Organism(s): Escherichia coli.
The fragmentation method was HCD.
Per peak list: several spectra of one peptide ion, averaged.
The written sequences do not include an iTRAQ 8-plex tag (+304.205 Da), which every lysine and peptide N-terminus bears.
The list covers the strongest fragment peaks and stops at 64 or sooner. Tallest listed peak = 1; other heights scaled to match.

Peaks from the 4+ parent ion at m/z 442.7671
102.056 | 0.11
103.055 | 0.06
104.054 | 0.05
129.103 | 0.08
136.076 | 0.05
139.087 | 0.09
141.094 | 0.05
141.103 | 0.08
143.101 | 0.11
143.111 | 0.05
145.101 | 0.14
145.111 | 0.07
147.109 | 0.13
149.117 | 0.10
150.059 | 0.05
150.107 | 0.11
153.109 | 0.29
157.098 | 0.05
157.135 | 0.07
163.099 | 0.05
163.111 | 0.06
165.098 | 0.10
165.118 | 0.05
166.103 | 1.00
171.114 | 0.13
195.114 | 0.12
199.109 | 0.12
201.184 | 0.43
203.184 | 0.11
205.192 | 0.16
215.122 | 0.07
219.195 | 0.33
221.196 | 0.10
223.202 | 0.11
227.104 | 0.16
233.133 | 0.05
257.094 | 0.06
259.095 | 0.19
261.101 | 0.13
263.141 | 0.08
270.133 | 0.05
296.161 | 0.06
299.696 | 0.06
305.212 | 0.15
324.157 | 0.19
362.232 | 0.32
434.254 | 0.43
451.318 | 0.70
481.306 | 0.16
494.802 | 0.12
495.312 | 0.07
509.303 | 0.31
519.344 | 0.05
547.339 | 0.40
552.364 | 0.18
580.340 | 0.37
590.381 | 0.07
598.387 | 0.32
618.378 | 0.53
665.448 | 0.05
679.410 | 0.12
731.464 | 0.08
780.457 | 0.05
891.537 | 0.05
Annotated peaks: 451.318 y1 | 552.364 y2 | 665.448 y3 | 891.537 y5 | 494.802 y6^2+ | 362.232 b1 | 509.303 b2 | 580.340 b3 | 679.410 b4 | 780.457 b5 | 481.306 a2 | 296.161 internal-TPP | 324.157 internal-PPE | 102.056 Imm-E | 305.212 whole tag | 495.312 y6^2+ isotope
Likeliest peptide: GFAVTPPELTK
Confidence: high, 99%
Mods: only the fixed ones
Chemical formula: C68[13C]14H134N18[15N]2O22
Calculated mass: 1767.0392 Da
Backbone bonds with an ion: 9 of 10
Source protein: 2,3-bisphosphoglycerate-dependent phosphoglycerate mutase (gpmA, P62707)
Protein positions: 118-128